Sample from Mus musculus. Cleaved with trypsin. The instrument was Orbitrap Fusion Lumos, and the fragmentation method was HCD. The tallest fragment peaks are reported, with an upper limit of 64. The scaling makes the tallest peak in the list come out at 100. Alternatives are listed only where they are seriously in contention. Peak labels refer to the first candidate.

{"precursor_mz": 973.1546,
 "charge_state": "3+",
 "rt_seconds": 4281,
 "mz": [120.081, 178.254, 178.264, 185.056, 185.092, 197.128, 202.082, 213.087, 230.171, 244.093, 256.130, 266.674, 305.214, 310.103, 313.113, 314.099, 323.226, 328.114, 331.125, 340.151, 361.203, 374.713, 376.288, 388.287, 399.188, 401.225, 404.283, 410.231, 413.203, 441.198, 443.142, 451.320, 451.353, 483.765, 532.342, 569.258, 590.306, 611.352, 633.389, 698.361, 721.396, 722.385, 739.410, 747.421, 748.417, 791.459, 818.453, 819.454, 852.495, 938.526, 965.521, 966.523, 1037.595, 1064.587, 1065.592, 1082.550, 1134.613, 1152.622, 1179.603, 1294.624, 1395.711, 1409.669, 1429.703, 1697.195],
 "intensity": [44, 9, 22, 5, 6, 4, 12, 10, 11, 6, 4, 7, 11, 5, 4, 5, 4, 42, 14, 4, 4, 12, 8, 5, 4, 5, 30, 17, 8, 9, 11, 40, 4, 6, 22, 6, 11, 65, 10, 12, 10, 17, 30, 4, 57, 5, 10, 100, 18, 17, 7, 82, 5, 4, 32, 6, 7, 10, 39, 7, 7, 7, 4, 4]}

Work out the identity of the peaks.
- 819.454: b5
- 966.523: b6
- 611.352: y2
- 748.417: b4
- 120.081: immonium F
- 328.114: DDP internal
- 451.320: y1
- 1179.603: y7
- 1065.592: b7
- 739.410: y3
- 404.283: b1
- 532.342: b2
- 852.495: y4
- 722.385: y3-NH3
- 938.526: a6
- 331.125: SNE internal
- 202.082: SN internal
- 305.214: tag ion
- 590.306: y7^2+
- 443.142: DDPD internal
- 633.389: b3
- 721.396: y3-H2O
- 213.087: DP internal
- 1152.622: b8
- 441.198: LDDP internal
- 376.288: a1
- 1294.624: y8
- 1395.711: b10
- 1134.613: b8-H2O
- 244.093: NE internal
- 569.258: PDDLQ internal
- 185.092: DP-CO internal
- 1082.550: y6
- 791.459: a5
- 1037.595: a7
- 313.113: SNE-H2O internal

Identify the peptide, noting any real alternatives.
1. [+304.2071]-VQTDAFVSNELDDPDDLQC[+57.0215]K[+304.2071]: 99%

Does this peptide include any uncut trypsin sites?
Zero.

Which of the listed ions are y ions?
y1, y2, y3, y4, y6, y7 and y8.